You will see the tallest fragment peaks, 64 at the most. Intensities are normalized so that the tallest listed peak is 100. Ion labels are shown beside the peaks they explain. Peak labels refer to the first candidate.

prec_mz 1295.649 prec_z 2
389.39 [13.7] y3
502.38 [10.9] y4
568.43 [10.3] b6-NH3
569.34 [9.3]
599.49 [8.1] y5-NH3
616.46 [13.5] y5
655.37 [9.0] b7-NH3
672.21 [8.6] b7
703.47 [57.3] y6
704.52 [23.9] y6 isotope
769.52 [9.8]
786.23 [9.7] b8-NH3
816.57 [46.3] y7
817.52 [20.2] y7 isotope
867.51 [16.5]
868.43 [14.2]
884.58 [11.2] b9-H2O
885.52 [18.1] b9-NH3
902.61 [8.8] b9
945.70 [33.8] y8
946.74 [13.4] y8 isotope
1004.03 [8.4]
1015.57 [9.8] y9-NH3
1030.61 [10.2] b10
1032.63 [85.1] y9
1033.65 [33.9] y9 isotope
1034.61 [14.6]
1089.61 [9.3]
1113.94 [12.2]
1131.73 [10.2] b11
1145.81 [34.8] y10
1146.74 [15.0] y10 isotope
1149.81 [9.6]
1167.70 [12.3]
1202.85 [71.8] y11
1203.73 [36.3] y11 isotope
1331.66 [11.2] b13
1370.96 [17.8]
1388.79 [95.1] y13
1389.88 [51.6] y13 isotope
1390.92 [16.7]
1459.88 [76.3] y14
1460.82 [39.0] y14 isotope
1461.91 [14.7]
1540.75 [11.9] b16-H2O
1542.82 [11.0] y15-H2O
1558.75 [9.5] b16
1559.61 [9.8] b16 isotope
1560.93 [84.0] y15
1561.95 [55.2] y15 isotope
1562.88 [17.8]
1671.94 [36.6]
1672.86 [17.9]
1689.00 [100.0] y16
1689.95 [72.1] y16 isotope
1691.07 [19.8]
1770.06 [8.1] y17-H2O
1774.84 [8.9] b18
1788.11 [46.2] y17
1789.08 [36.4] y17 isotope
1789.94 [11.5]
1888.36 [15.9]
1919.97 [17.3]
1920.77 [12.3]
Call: NANDGISMVQTAEGGLSEISNILTR
Match probability: 99%
Calculated monoisotopic mass: 2589.2704 Da
Share of listed intensity explained: 81%
Bonds covered: 16 of 24
Observed mass: 2589.283 Da

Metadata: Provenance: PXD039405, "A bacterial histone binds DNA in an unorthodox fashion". Digest: trypsin. The peptide ions were fragmented by CID. Low-resolution MS/MS; allow 0.5 m/z on fragment masses.